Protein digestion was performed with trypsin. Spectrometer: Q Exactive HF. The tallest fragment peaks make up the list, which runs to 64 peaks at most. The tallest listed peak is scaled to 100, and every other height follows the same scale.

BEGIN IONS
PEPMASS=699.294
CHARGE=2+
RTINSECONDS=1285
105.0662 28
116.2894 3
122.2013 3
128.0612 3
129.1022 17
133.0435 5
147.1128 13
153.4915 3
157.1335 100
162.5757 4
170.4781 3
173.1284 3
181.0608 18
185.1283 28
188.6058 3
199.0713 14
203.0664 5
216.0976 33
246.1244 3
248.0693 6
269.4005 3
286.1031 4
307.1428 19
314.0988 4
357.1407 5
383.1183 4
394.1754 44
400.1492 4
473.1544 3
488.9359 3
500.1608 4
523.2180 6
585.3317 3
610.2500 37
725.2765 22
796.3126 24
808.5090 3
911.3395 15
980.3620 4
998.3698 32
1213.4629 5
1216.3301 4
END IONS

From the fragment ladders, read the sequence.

Neutral mass 1396.573 Da (precursor m/z 699.294, 2+).

Reading from the C-terminal end, the y series starts at water plus a proton (19.018):
y1 147.1128: +128.0950 = K
y2 307.1428: +160.0300 = C(+57.02)
y3 394.1754: +87.0326 = S
y4 523.2180: +129.0426 = E
y5 610.2500: +87.0320 = S
y6 725.2765: +115.0265 = D
y7 796.3126: +71.0361 = A
y8 911.3395: +115.0269 = D
y9 998.3698: +87.0303 = S
y11 1213.4629: +215.0931 = a mass that would fit N + T, or Q + S
Intact peptide (MH+) less the final y ion: 184.12 = a mass that would fit A + L/I

Combined: <184.12><215.0931>SDADSESC(+57.02)K. These steps give only the mass of each gap.

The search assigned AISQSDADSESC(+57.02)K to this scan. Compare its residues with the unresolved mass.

- AI: calculated 184.121, observed 184.12
- SQ: calculated 215.091, observed 215.0931
Total: 1396.578 Da calculated, 1396.573 Da from the precursor.

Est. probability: 99%
Assigned peaks: 129.10 y_1-H2O+ | 133.04 imm. C(cam) | 147.11 y_1+ | 157.13 a_2+ | 185.13 b_2+ | 203.07 internal SD | 216.10 internal SQ | 248.07 internal SC(+57.02) | 307.14 y_2+ | 394.18 y_3+ | 523.22 y_4+ | 610.25 y_5+ | 725.28 y_6+ | 796.31 y_7+ | 911.34 y_8+ | 980.36 y_9-H2O+ | 998.37 y_9+ | 1213.46 y_11+